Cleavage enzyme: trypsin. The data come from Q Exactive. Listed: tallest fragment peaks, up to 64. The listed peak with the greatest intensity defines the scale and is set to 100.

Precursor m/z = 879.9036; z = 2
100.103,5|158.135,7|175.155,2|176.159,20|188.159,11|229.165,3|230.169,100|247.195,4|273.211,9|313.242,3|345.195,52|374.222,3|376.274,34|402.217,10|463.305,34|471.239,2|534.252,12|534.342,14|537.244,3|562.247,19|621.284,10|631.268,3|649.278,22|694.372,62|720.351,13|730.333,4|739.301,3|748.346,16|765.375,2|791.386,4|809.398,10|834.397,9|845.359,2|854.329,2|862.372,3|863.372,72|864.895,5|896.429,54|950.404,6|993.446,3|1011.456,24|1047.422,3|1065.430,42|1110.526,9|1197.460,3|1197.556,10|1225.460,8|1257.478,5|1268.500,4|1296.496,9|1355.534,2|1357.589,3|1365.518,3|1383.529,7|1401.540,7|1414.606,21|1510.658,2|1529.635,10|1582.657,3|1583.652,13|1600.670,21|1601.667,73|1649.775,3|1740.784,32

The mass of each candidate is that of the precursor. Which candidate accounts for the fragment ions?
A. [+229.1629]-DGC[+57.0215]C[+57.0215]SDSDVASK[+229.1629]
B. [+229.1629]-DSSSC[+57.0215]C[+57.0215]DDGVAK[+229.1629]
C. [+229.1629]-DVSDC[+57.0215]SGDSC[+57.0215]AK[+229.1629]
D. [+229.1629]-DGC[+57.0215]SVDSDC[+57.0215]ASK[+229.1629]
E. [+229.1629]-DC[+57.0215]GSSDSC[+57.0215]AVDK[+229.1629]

Chosen: D ([+229.1629]-DGC[+57.0215]SVDSDC[+57.0215]ASK[+229.1629]). Matched b and y ions: 12 for A, 4 for B, 8 for C, 22 for D and 9 for E.

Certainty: 0.99
Matched peaks: 230.17: whole tag, 345.20: b1, 374.22: a2, 376.27: y1, 402.22: b2, 463.31: y2, 534.25: a3, 534.34: y3, 562.25: b3, 621.28: a4, 631.27: b4-H2O, 649.28: b4, 694.37: y4, 720.35: a5, 730.33: b5-H2O, 748.35: b5, 791.39: y5-H2O, 809.40: y5, 845.36: b6-H2O, 863.37: b6, 896.43: y6, 950.40: b7, 993.45: y7-H2O, 1011.46: y7, 1047.42: b8-H2O, 1065.43: b8, 1110.53: y8, 1197.46: a9, 1197.56: y9, 1225.46: b9, 1268.50: a10, 1296.50: b10, 1355.53: a11, 1357.59: y10, 1365.52: b11-H2O, 1383.53: b11, 1414.61: y11